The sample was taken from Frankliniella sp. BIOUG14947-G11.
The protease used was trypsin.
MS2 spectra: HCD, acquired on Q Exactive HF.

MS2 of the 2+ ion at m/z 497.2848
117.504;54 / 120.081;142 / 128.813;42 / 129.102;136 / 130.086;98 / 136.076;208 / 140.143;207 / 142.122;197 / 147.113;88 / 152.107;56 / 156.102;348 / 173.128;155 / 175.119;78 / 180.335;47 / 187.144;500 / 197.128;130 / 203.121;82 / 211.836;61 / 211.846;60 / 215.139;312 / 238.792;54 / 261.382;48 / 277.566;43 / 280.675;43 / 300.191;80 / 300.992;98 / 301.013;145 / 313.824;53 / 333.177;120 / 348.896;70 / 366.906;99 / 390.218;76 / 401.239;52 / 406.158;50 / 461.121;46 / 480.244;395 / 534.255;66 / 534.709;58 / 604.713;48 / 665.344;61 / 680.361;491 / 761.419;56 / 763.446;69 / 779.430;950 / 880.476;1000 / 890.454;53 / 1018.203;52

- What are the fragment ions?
  120.081: Imm-F
129.102: y1-H2O
130.086: y1-NH3
147.113: y1
187.144: a2
197.128: b2-H2O
215.139: b2
300.191: int. VK[Lactyl]
333.177: y3
390.218: y6^2
401.239: int. TVK[Lactyl]
480.244: y4
534.255: int. K[Lactyl]FGE
680.361: y5
761.419: y6-H2O
779.430: y6
880.476: y7

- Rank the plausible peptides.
  ITVK[Lactyl]FGEK [0.90]

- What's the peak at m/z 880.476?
  m/z 880.476 is identified as y7, representing the last 7 residues (TVKFGEK), charge 1+.

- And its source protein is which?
  Filamin-A-like (LOC127748703, A0A9C6TZL0, Frankliniella occidentalis), residues 125 to 132 (other genes whose proteins hold it: 1).

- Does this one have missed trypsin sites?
  Missed sites: 0.